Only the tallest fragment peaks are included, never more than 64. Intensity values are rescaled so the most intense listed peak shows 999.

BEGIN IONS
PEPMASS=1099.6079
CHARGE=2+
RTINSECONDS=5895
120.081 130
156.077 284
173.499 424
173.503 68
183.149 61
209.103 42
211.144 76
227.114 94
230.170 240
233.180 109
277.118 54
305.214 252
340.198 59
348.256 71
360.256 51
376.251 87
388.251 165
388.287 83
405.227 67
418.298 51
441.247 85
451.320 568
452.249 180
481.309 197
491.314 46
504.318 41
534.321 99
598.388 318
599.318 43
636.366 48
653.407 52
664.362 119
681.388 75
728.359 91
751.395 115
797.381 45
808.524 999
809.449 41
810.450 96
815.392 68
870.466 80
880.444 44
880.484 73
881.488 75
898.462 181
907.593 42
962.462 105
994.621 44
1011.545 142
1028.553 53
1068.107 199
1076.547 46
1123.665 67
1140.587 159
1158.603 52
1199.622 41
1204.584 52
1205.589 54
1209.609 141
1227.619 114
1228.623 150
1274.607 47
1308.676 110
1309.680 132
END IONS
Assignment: [+304.2071]-M[+15.9949]FESFIESVPLFK[+304.2071]
How sure: 99%
Elemental formula: C92[13C]14H162N16[15N]4O27S
Theoretical neutral mass: 2197.1990 Da
Explained intensity: 50%
Bond coverage: 11 of 12
From protein: cAMP-dependent protein kinase type II-alpha regulatory subunit (Prkar2a, P12368)
Measured neutral mass: 2197.201 Da
Fragment annotation:
m/z 808.52: y4
m/z 451.32: y1
m/z 598.39: y2
m/z 305.21: whole tag
m/z 898.46: b5-CH4SO
m/z 452.25: b1
m/z 1140.59: b7-CH4SO
m/z 1228.62: b8-CH4SO+i
m/z 1011.55: b6-CH4SO
m/z 120.08: imm F
m/z 664.36: b3-CH4SO
m/z 751.40: b4-CH4SO
m/z 1227.62: b8-CH4SO
m/z 962.46: b5
m/z 728.36: b3
m/z 815.39: b4
m/z 1123.67: y7
m/z 1205.59: b7+i
m/z 1204.58: b7
m/z 797.38: b4-H2O
m/z 994.62: y6
m/z 599.32: b2
m/z 907.59: y5

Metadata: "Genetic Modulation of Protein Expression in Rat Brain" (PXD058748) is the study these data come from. Sample origin: Rattus norvegicus. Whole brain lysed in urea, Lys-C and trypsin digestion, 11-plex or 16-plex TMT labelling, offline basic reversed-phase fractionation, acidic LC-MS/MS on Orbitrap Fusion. Sample details: material: whole brain. Protease used: trypsin. These are HCD spectra acquired on Orbitrap Fusion.